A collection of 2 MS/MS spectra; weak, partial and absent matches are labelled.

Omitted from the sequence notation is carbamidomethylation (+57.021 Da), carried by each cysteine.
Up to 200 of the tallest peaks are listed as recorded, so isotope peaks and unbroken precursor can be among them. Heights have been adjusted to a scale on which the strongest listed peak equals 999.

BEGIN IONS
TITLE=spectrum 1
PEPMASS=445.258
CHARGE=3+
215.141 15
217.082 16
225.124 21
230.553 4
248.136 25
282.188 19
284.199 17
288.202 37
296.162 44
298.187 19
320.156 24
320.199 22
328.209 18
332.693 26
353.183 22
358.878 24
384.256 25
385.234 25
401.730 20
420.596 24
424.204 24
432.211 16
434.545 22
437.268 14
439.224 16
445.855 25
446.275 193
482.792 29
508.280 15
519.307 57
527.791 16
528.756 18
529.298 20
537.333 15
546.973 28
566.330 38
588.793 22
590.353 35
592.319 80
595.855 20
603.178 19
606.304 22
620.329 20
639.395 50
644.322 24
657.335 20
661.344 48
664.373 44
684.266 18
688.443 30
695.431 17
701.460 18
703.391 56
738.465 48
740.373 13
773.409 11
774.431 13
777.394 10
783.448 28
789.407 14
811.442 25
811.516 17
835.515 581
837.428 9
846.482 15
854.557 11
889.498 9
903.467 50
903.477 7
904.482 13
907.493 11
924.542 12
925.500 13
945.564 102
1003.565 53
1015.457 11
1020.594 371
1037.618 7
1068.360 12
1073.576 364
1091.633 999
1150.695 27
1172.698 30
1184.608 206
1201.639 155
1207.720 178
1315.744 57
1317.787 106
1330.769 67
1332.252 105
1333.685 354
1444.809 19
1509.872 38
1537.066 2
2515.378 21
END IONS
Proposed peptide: ELAGQPVHLK(hib)R, probability 0.90
Mods: hydroxyisobutyrylation on K10
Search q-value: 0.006
Peak labels:
  639.395 y4
  320.199 y4++
  738.465 y5
  835.515 y6
  1020.594 y8
  1091.633 y9
  1003.565 y8-NH3
  225.124 b2-H2O
  296.162 b3-H2O
  353.183 b4-H2O
  215.141 a2

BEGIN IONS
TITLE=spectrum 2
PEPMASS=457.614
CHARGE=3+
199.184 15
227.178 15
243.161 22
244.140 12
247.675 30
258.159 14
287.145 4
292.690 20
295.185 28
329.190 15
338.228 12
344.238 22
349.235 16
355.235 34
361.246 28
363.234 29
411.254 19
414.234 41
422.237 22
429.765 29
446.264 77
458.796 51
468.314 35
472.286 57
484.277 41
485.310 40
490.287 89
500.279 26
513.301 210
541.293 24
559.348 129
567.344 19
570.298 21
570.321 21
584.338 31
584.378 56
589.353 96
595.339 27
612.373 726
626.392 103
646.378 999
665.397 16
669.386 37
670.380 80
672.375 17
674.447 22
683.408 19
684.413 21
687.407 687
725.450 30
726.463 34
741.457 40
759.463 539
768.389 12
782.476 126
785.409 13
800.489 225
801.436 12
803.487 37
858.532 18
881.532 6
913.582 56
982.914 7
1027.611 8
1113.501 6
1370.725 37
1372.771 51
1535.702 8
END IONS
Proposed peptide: GKDIVVLGVEK(hib)K, probability 0.70; else GKDIVVLGVEKK(hib), probability 0.15
The site of the modification is ambiguous.
Peak labels for the first candidate:
  361.246 y2
  490.287 y3
  589.353 y4
  295.185 y4++
  646.378 y5
  759.463 y6
  858.532 y7
  429.765 y7++
  414.234 b4
  513.301 b5
  612.373 b6
  725.450 b7
  363.234 b7++
  782.476 b8
  881.532 b9
  472.286 y3-H2O
  741.457 y6-H2O
  595.339 b6-NH3
  485.310 a5
  584.378 a6

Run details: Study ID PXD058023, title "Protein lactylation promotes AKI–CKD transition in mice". Sample: Mus musculus. The protease used was trypsin. The data come from timsTOF Pro. Note that fragments of known charge are reported as if singly charged.